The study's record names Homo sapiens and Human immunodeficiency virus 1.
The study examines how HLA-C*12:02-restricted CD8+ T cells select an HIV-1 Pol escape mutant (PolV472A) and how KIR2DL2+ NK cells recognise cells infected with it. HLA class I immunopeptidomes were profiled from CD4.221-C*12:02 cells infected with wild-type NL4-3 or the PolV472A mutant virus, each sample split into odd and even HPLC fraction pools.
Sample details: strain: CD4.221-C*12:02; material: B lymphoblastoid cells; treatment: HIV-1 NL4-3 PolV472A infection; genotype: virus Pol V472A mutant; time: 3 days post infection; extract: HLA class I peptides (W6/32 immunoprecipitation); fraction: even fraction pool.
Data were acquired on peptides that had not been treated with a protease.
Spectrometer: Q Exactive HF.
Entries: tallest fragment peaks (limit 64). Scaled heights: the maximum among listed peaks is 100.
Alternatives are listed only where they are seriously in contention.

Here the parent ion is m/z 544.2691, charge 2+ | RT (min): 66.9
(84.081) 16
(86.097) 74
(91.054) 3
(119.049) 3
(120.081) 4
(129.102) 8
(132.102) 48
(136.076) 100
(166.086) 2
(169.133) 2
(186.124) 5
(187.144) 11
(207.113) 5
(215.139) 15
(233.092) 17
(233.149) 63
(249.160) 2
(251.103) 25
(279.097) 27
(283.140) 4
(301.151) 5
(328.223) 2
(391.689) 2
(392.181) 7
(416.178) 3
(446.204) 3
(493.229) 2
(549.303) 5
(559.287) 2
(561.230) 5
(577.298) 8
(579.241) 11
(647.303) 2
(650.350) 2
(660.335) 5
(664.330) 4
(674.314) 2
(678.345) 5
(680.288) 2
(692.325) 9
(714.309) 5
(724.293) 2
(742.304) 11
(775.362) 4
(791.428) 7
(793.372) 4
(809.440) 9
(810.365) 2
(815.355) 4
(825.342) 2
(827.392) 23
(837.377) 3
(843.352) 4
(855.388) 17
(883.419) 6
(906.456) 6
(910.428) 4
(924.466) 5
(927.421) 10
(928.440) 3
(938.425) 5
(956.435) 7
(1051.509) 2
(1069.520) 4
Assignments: y1 +L 132.102 | y2 +T 233.149 | y7 809.440 | y8 +D 924.466 | b2 +YD 279.097 | b5 +GKD 579.241 | b6 +Y 742.304 | b7 +L 855.388 | b8 +T 956.435 | y2-18 215.139 | y3-18 328.223 | y7-18 791.428 | y8-18 906.456 | b4-18 446.204 | b5-18 561.230 | b6-18 724.293 | b7-18 837.377 | b8-18 938.425 | a2 251.103 | a6 714.309 | a7 827.392 | a8 928.440 | int GK 186.124 | int DGK 301.151 | int DYL 392.181 | int DGKD 416.178 | int DYLT 493.229 | K-17 immonium 84.081 | L/I immonium 86.097 | Y immonium 136.076
Sequences that fit:
  YDGKDYLTL, probability 99%
PTMs: none; Elemental formula: C50H74N10O17; Error: +0.3 ppm; Backbone bonds with an ion: 6 of 8; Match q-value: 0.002; Precursor neutral mass: 1086.524 Da